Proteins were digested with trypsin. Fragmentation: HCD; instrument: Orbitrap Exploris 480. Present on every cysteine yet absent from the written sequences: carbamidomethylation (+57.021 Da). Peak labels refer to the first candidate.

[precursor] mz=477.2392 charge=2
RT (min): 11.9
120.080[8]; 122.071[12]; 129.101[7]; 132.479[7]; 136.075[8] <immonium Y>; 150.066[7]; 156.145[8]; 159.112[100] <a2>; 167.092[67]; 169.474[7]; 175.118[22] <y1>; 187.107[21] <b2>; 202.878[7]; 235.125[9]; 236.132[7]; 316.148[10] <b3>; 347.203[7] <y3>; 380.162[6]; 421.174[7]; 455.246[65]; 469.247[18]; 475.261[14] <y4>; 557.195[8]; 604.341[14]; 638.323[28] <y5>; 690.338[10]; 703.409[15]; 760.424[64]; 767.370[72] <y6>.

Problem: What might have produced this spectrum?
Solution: SVEYQTAR
Reliability: confident

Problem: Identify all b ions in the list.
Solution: b2 and b3.